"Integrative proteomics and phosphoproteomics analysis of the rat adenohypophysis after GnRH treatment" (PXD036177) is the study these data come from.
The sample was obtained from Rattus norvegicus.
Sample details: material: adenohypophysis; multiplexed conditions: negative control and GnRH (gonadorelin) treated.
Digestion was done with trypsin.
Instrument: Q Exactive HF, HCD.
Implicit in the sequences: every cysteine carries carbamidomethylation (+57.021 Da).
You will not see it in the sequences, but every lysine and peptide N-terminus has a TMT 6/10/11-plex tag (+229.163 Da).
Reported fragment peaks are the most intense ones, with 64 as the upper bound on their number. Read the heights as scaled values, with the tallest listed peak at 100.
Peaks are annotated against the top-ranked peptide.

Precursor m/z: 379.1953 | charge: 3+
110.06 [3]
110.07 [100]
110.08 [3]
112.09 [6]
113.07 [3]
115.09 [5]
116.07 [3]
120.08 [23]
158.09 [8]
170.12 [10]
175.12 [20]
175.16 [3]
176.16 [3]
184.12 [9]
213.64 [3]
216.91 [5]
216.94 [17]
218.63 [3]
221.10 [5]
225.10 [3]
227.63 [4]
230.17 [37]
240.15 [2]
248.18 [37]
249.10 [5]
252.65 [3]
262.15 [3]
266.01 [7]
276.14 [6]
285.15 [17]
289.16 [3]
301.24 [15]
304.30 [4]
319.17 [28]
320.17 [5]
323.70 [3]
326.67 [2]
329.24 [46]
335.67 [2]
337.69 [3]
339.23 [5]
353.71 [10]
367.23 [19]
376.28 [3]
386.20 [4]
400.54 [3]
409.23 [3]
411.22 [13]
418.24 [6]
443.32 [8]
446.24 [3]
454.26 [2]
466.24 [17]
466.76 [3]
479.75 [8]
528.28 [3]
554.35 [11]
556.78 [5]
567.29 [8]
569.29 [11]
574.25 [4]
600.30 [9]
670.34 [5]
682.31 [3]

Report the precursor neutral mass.
It is 1134.564 Da, since (m/z − 1.00728) × 3 gives that value.

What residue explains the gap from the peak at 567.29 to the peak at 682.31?
The distance between the peaks is 115.02, which fits the residue mass of aspartate (D), 115.03.

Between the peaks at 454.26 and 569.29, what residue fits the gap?
The residue mass of aspartate (D) is 115.03, which matches the gap of 115.03.

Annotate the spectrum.
110.07 → H immonium
112.09 → R-NH3 immonium
120.08 → F immonium
158.09 → y1-NH3
175.12 → y1
184.12 → b1²⁺
218.63 → b2-H2O²⁺
227.63 → b2²⁺
230.17 → intact tag
262.15 → y2
276.14 → b3-H2O²⁺
285.15 → b3²⁺
319.17 → y3
326.67 → b4-H2O²⁺
335.67 → b4²⁺
339.23 → a1
367.23 → b1
454.26 → b2
466.24 → y4
567.29 → y5
569.29 → b3
670.34 → b4
682.31 → y6

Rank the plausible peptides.
HSDTFGSR [high, 99%]

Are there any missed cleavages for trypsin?
Count: 0.